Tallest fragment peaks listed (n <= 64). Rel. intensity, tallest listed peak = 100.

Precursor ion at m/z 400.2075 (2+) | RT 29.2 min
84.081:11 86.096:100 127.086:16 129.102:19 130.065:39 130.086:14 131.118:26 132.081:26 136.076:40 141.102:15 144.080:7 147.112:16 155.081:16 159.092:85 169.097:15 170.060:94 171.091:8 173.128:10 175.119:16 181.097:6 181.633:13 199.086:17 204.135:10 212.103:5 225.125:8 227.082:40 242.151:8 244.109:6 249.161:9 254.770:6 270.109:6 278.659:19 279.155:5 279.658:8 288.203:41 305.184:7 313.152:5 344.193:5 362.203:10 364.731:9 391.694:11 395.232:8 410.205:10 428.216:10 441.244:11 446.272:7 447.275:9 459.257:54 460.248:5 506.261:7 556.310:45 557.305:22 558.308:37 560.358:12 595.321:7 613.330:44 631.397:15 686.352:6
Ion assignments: 147.112 [y(1) +K], 204.135 [y(2) +G], 305.184 [y(3) +T], 362.203 [y(4) +G], 459.257 [y(5) +P], 556.310 [y(6) +P], 278.659 [y(6)^2], 613.330 [y(7) +G], 244.109 [b(2) +WG], 129.102 [y(1)-18], 130.086 [y(1)-17], 344.193 [y(4)-18], 441.244 [y(5)-18], 595.321 [y(7)-18], 391.694 [p-17^2], 313.152 [internal PGTG], 410.205 [internal PPGTG], 84.081 [immonium K-17], 159.092 [immonium W]
Proposed peptide: WGPPGTGK (confident, 99%)
Modified residues: none | Chemical formula: C37H54N10O10 | Calculated monoisotopic mass: 798.4024 Da | Precursor error: -2.5 ppm | Share of listed intensity explained: 34% | Bonds covered: 7 of 7 | Precursor neutral mass: 798.400 Da | Residues whose order the peaks leave open: none

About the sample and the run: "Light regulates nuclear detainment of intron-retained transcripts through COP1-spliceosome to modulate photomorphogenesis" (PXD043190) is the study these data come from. Sample species: Arabidopsis thaliana. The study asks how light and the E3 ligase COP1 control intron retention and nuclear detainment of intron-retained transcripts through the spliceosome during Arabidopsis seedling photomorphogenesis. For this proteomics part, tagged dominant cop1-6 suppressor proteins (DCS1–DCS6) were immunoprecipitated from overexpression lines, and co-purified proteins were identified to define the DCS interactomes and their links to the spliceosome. Recorded for this sample: genotype: DCS3 overexpression (HA tag); treatment: immunoprecipitation bait DCS3 (HA tag). Enzymatic digestion was performed using trypsin. Precursors were fragmented using HCD; instrument: Orbitrap Fusion.